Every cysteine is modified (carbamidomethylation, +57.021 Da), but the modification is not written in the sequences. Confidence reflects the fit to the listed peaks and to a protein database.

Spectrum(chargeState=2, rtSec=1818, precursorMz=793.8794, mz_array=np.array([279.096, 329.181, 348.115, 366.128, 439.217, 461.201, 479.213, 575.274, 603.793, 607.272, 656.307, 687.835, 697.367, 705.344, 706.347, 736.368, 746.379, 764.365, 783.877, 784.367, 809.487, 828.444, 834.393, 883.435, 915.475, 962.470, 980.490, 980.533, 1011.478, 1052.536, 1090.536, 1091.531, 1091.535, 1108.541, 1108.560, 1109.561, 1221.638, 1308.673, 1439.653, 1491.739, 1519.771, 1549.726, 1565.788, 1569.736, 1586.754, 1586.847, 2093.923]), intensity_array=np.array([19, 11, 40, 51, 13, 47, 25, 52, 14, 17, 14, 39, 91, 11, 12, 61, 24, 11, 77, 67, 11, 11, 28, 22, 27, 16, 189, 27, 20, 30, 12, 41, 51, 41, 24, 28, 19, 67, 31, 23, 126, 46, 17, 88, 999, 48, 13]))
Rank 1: DYSIQPHGLHYEK (0.99)
Mods: none | Formula: C72H103N19O22 | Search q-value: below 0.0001 | Measured neutral mass: 1585.744 Da
Peak identities: b2 279.096, internal SIQ 329.181, b3-H2O 348.115, b3 366.128, y3 439.217, b4-H2O 461.201, b4 479.213, b5 607.272, b11++ 656.307, internal PHGLHY 705.344, y12++ 736.368, y6 746.379, y7 883.435, y8-H2O 962.470, y8 980.490, b9 1011.478, y9-H2O 1090.536, y9-NH3 1091.531, y9 1108.560, y9 iso1 1109.561, y10 1221.638, y11 1308.673, precursor 1586.754

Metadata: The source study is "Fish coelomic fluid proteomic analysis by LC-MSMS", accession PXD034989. Proteolytic enzyme: trypsin. Analysis was carried out on timsTOF Pro.